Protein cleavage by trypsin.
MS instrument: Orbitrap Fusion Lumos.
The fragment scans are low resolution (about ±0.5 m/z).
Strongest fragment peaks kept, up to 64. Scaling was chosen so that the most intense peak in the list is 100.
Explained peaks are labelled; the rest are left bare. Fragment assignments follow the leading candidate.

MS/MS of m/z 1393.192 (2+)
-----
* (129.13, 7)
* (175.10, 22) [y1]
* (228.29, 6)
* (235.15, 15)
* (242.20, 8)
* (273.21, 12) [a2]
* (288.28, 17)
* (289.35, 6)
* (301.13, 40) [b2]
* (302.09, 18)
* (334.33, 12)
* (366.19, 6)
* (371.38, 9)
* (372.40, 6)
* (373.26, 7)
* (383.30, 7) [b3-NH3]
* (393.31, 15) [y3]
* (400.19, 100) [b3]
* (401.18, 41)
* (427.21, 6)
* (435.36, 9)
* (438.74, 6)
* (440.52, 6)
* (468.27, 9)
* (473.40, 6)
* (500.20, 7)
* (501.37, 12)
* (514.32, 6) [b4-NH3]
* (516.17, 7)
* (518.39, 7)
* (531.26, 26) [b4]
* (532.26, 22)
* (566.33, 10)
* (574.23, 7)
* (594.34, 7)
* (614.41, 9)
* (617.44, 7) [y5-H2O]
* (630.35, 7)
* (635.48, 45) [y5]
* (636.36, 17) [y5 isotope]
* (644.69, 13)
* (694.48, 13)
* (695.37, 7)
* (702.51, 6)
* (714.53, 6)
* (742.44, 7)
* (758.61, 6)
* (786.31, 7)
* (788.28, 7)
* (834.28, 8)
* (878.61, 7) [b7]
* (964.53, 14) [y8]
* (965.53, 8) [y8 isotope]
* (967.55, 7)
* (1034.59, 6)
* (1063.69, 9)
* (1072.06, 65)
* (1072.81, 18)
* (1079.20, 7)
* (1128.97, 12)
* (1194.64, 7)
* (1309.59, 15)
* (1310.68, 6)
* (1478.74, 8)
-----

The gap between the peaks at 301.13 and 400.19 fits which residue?
gap=99.06; residue=valine (V); residue mass=99.07

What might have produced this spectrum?
NWVMIPHVTHFDKTDITDLEAFR [near certain, 99%]